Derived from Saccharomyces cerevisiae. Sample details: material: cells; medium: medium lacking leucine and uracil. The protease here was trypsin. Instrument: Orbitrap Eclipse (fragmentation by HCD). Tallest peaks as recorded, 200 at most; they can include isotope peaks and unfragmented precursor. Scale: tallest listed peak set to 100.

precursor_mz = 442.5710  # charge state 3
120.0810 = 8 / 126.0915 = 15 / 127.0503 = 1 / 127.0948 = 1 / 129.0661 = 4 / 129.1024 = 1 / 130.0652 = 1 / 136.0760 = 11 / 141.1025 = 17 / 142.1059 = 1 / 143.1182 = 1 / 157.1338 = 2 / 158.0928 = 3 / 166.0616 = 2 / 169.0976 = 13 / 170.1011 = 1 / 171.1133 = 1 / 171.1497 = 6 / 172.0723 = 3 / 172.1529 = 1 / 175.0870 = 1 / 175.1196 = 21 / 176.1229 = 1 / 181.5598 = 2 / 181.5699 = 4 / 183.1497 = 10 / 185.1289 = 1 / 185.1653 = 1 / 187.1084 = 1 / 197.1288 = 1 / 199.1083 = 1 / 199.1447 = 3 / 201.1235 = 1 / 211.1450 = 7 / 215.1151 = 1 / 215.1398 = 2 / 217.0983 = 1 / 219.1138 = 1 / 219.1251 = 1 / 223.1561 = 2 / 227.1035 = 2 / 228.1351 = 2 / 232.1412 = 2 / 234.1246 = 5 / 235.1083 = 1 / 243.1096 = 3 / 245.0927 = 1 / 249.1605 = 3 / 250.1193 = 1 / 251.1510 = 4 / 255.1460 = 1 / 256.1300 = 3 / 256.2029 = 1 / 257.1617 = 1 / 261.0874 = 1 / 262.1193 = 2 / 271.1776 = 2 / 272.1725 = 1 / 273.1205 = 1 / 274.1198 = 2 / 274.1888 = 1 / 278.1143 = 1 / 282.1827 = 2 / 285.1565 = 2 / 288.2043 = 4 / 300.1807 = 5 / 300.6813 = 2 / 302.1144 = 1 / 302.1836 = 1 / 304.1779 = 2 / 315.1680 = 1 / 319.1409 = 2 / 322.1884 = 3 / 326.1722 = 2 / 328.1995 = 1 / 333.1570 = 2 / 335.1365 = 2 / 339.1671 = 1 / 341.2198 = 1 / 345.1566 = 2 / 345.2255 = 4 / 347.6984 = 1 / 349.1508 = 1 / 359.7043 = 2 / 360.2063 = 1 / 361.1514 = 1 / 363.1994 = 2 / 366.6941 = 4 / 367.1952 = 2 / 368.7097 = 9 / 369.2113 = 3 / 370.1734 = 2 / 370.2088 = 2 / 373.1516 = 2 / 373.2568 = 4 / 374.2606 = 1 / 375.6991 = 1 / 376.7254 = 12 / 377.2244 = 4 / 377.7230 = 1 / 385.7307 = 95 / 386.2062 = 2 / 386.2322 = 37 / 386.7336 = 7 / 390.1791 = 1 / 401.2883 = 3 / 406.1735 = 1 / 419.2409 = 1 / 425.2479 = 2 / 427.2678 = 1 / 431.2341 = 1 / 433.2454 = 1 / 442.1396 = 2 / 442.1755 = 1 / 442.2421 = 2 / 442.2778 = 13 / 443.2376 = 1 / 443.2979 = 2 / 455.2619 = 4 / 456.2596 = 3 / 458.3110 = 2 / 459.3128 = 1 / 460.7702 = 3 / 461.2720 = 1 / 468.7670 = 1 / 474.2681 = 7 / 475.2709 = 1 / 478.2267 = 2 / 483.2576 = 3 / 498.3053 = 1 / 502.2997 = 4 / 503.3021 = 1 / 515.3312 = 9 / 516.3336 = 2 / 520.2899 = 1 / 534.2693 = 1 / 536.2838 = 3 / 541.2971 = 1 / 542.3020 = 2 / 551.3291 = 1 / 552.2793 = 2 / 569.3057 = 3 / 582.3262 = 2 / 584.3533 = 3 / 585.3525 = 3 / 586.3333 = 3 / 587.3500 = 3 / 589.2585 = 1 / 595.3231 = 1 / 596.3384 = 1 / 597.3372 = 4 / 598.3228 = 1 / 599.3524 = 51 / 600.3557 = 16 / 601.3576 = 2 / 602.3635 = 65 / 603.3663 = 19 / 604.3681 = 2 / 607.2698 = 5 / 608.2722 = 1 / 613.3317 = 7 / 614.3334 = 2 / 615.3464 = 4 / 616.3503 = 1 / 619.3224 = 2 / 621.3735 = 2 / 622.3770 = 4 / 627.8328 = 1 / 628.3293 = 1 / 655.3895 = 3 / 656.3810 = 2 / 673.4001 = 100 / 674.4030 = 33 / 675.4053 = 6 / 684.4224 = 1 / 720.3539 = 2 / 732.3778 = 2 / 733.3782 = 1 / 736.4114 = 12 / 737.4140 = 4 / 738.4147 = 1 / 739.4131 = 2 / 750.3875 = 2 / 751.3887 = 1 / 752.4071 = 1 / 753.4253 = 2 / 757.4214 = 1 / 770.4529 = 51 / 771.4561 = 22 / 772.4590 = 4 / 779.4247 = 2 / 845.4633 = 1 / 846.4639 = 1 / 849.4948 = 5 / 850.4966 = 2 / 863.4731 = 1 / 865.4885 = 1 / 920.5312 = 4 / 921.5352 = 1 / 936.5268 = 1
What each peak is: [(175.1196, "y1 +R"), (274.1888, "y2 +V"), (373.2568, "y3 +V"), (502.2997, "y4 +E"), (599.3524, "y5 +P"), (300.1807, "y5^2"), (736.4114, "y6 +H"), (368.7097, "y6^2"), (849.4948, "y7 +L"), (425.2479, "y7^2"), (920.5312, "y8 +A"), (460.7702, "y8^2"), (542.3020, "y9^2 +Y"), (627.8328, "y11^2 +GN"), (129.0661, "b2 +AG"), (243.1096, "b3 +N"), (406.1735, "b4 +Y"), (158.0928, "y1-NH3"), (257.1617, "y2-NH3"), (582.3262, "y5-NH3"), (359.7043, "y6-H2O^2"), (619.3224, "y11-NH3^2"), (215.1151, "a3"), (322.1884, "int ALH"), (326.1722, "int PEV"), (335.1365, "int GNY"), (349.1508, "int NYA"), (419.2409, "int ALHP"), (136.0760, "immonium Y"), (176.1229, "y1 13C"), (300.6813, "y5^2 13C"), (360.2063, "y6-H2O^2 13C"), (369.2113, "y6^2 13C"), (374.2606, "y3 13C"), (461.2720, "y8^2 13C"), (503.3021, "y4 13C"), (600.3557, "y5 13C"), (601.3576, "y5 13C2"), (628.3293, "y11^2 13C"), (737.4140, "y6 13C"), (738.4147, "y6 13C2"), (850.4966, "y7 13C"), (921.5352, "y8 13C")]
Leading candidate: AGNYALHPEVVR (confidence 99%)
Mods: none
Molecular formula: C59H92N18O17
Error: +1.8 ppm
Backbone bonds with an ion: 11 of 11
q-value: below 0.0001
Protein's organism: Saccharomyces cerevisiae
Residues the ladder does not order: none